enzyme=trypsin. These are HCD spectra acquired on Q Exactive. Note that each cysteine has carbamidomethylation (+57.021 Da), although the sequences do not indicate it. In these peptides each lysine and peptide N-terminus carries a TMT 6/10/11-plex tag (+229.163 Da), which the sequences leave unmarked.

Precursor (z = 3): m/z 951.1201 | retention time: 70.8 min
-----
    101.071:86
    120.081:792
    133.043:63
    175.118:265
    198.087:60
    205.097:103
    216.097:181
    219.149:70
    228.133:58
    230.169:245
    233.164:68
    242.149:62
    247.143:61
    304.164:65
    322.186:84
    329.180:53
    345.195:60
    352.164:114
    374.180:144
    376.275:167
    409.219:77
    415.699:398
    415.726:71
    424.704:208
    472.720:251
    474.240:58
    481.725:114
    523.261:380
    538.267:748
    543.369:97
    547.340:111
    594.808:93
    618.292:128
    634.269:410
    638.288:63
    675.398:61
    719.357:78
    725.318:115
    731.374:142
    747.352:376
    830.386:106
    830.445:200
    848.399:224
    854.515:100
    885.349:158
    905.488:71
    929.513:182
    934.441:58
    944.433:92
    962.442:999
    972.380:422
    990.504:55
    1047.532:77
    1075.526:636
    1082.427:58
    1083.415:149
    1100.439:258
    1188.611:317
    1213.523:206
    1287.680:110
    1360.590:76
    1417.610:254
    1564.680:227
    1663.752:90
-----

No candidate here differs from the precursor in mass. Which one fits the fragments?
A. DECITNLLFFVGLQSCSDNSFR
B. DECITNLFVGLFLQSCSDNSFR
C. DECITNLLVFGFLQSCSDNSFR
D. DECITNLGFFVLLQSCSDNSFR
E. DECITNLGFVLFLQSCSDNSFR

The answer is C, DECITNLLVFGFLQSCSDNSFR. Looking at matched b and y ions, we get 19 for A, 18 for B, 23 for C, 17 for D and 18 for E.

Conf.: 90%
Matched peaks:
101.071,immonium Q
120.081,immonium F
133.043,immonium C(cam)
175.118,y1
198.087,int. TN-H2O
205.097,int. FG
216.097,int. TN
219.149,int. VF-CO
228.133,int. NL
230.169,cleaved tag
242.149,int. LQ
247.143,int. VF
304.164,int. VFG
322.186,y2
329.180,int. ITN
345.195,b1
352.164,int. FGF
409.219,y3
474.240,b2
523.261,y4
634.269,b3
638.288,y5
719.357,a4
725.318,y6
747.352,b4
830.386,b5-H2O
848.399,b5
885.349,y7
934.441,a6
944.433,b6-H2O
962.442,b6
972.380,y8
1047.532,a7
1075.526,b7
1082.427,y9-H2O
1083.415,y9-NH3
1100.439,y9
1188.611,b8
1213.523,y10
1287.680,b9
1360.590,y11
1417.610,y12
1564.680,y13
1663.752,y14
Apparently also in the isolation window: SDADLVVFLSCFSQFTEQGNK (3+, m/z 950.82): y1 376.275, y3 547.340, b4 618.292, y4 675.398, b5 731.374, b6 830.445, y6 905.488, b7 929.513